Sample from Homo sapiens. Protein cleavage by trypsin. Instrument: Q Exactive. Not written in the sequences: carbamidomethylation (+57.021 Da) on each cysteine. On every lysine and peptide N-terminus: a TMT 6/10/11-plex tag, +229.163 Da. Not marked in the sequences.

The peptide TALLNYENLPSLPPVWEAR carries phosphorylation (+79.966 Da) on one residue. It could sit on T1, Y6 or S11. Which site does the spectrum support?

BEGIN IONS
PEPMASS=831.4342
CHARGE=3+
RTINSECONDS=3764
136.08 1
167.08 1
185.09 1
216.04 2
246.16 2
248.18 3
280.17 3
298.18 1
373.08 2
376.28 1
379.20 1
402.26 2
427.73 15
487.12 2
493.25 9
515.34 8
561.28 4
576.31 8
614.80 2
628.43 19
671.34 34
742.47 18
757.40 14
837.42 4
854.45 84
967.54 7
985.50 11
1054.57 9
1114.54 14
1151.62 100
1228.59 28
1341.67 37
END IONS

A fit to b3 at 515.34, b4 at 628.43 and b5 at 742.47 is obtained with Y6 and not with T1. Supporting ion data: y10 at 1151.62, b8 at 1228.59 and b9 at 1341.67. Fit: Y6, not S11. Localized to Y6: TALLNY(ph)ENLPSLPPVWEAR.

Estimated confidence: 99%
Identified fragments: 136.08 [Imm-Y], 167.08 [internal-PS-H2O], 185.09 [internal-PS], 216.04 [Imm-Y(ph)], 246.16 [y2], 280.17 [internal-LPS-H2O], 298.18 [internal-LPS], 373.08 [internal-Y(ph)E], 379.20 [y6++], 427.73 [y7++], 487.12 [internal-NY(ph)E], 515.34 [b3], 561.28 [y4], 576.31 [y10++], 628.43 [b4], 742.47 [b5], 757.40 [y6], 837.42 [y7-NH3], 854.45 [y7], 967.54 [y8], 985.50 [b6], 1054.57 [y9], 1114.54 [b7], 1151.62 [y10], 1228.59 [b8], 1341.67 [b9]